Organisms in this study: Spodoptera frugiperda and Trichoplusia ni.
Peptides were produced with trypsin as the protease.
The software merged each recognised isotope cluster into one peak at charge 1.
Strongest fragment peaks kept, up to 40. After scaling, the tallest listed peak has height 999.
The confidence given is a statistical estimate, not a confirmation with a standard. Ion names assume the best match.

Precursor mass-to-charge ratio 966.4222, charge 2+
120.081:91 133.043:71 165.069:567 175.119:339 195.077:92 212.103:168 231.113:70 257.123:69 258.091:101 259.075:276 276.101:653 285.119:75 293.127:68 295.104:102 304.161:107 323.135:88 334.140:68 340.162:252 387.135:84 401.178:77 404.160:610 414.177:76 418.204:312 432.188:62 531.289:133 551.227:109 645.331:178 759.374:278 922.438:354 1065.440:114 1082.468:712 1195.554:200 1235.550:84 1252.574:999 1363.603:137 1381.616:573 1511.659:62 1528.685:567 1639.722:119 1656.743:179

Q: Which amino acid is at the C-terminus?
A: Arginine, R.

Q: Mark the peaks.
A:
175.119 → y1
304.161 → y2
418.204 → y3
531.289 → y4
645.331 → y5
759.374 → y6
922.438 → y7
1082.468 → y8
1195.554 → y9
1252.574 → y10
1381.616 → y11
1528.685 → y12
1656.743 → y13
276.101 → b2
404.160 → b3
551.227 → b4
401.178 → y3-NH3
1065.440 → y8-NH3
1235.550 → y10-NH3
1363.603 → y11-H2O
1511.659 → y12-NH3
1639.722 → y13-NH3
212.103 → b2-CH4SO
258.091 → b2-H2O
259.075 → b2-NH3
340.162 → b3-CH4SO
387.135 → b3-NH3
257.123 → QQ internal
334.140 → FEG internal
120.081 → imm(F)
133.043 → imm(C(cam))

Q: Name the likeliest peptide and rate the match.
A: M[Oxidation]QQFEGLC[Carbamidomethyl]YNNINER (confidence 0.99)

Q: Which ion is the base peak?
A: It is y10 at m/z 1252.574: the last 10 residues (GLCYNNINER), charge 1+.

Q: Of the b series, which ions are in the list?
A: b2, b3 and b4.

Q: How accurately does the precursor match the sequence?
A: The m/z calculates to 966.4224, so the error is -0.2 ppm.

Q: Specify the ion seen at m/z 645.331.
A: m/z 645.331: y5, the last 5 residues (NINER), charge 1+.